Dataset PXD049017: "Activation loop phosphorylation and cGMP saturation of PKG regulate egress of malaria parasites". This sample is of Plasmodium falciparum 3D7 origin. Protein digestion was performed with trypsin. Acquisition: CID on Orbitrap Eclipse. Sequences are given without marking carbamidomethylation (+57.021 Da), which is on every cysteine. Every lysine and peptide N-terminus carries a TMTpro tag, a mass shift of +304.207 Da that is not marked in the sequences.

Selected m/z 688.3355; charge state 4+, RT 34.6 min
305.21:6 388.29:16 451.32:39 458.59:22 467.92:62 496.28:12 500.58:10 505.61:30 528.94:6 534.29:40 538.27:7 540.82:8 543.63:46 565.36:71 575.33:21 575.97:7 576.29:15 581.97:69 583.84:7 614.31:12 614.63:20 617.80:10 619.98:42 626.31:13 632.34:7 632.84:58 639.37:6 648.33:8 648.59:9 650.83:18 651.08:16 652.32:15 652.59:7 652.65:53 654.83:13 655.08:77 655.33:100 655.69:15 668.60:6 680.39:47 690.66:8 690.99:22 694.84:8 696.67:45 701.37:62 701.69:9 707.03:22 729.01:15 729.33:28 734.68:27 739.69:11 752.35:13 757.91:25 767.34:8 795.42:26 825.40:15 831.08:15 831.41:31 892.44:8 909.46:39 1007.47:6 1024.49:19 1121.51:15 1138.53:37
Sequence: NDNKS(ph)DHINDNDDNK - confident
Modifications: phosphorylation on S5 | Elemental formula: C91[13C]21H180N27[15N]6O44P | Calculated mass: 2749.3126 Da | Mass error: +0.1 ppm | Source protein: Uncharacterized protein (PF3D7_0319900, O97279) | Protein's organism: Plasmodium falciparum | Measured neutral mass: 2749.313 Da | Order taken from the database: N1-D2
Marked peaks:
- 305.21: intact tag
- 451.32: y1
- 500.58: b7(3+)
- 534.29: b2
- 538.27: b8(3+)
- 540.82: b4(2+)
- 565.36: y2
- 575.33: b5-H3PO4(2+)
- 576.29: b9(3+)
- 614.63: b10(3+)
- 617.80: y8-NH3(2+)
- 626.31: y8(2+)
- 632.84: b6-H3PO4(2+)
- 648.33: b3
- 680.39: y3
- 694.84: y9(2+)
- 701.37: b7-H3PO4(2+)
- 729.33: b13(3+)
- 739.69: y13(3+)
- 752.35: y10(2+)
- 757.91: b8-H3PO4(2+)
- 767.34: b14(3+)
- 795.42: y4
- 892.44: y5-NH3
- 909.46: y5
- 1007.47: y6-NH3
- 1024.49: y6
- 1121.51: y7-NH3
- 1138.53: y7